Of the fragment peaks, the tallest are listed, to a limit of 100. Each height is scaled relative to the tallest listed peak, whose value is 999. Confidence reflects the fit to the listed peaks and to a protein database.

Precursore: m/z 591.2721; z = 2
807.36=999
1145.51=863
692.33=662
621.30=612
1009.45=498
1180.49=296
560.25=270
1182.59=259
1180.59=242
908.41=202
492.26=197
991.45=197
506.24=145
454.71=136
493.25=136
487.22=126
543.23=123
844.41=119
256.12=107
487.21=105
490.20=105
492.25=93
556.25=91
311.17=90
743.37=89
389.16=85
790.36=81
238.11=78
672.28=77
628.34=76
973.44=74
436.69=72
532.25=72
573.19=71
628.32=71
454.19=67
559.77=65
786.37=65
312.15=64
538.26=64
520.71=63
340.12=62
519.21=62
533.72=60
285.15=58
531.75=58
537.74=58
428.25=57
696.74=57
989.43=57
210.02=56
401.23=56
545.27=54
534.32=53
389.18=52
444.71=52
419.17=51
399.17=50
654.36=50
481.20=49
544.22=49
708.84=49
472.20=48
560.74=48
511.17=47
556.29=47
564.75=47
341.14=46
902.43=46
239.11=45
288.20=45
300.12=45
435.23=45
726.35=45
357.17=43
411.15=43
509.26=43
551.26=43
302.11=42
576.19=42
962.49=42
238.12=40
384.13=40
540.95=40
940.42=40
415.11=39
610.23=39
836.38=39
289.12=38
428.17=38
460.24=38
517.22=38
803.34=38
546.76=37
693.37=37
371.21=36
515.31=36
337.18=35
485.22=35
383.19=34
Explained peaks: y_2 +IR (288.20) | y_3 +M[Oxidation] (435.23) | y_4 +G (492.26) | y_5 +E (621.30) | y_6 +A (692.33) | y_7 +D (807.36) | y_8 +T (908.41) | y_8++ (454.71) | y_9 +T (1009.45) | b_5 (490.20) | y_6-CH4SO (628.34) | y_8-CH4SO (844.41) | y_9-H2O (991.45) | y_10-H2O++ (546.76) | b_4-H2O (357.17) | b_5-H2O (472.20) | b_6-H2O (543.23) | b_7-H2O (672.28) | b_10-H2O (989.43) | internal TTDA (389.16)
Top hit: ATTTDAEGM[Oxidation]IR 0.99
PTMs: oxidation on M9
Theoretical neutral mass: 1180.5394 Da
Intensity explained: 41%
Order not shown by the fragments: A1-T2, I10-R11

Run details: The digest was prepared with trypsin.